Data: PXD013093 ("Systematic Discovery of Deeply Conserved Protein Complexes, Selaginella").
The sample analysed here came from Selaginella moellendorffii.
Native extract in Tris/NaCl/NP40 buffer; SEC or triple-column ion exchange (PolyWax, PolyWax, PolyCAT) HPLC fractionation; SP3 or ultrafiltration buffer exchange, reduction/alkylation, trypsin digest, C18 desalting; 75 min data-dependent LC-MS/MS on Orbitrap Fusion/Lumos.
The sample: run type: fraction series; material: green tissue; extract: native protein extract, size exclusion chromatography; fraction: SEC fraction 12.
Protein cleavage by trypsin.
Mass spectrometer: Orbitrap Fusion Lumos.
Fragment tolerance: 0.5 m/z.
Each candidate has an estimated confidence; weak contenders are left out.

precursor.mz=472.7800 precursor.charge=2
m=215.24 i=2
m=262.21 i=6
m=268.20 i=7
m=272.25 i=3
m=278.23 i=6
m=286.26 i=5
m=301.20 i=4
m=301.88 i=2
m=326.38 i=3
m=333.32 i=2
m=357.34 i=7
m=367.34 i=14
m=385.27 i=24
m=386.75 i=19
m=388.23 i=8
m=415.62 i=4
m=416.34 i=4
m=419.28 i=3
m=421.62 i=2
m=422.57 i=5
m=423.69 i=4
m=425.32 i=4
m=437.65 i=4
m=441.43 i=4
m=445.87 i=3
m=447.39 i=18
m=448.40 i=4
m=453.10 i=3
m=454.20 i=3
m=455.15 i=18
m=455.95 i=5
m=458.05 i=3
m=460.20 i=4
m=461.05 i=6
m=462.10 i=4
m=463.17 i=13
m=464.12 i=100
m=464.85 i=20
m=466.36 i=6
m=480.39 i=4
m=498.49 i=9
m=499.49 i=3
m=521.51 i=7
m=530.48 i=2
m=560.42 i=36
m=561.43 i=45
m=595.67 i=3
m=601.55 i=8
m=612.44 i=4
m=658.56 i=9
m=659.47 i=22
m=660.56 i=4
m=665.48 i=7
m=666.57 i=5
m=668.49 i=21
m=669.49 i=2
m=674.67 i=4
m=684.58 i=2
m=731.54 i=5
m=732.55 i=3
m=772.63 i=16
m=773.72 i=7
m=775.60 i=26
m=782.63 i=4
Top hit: ATLVLNASR
How sure: 0.99
Runners-up: n/a
Molecular formula: C40H73N13O13
Error: +0.4 ppm
Intensity explained: 51%
Bond coverage: 6 of 8
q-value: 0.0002
Neutral mass: 943.545 Da
Residues the ladder does not order: A1-T2, S8-R9
Assigned peaks: 262.21 is y2+, 268.20 is b3-H2O+, 286.26 is b3+, 333.32 is y3+, 367.34 is b4-H2O+, 385.27 is b4+, 386.75 is y7++, 447.39 is y4+, 448.40 is y4+ M+1, 464.12 is precursor-H2O++, 480.39 is b5-H2O+, 498.49 is b5+, 499.49 is b5+ M+1, 560.42 is y5+, 612.44 is b6+, 659.47 is y6+, 660.56 is y6+ M+1, 665.48 is b7-H2O+, 772.63 is y7+, 773.72 is y7+ M+1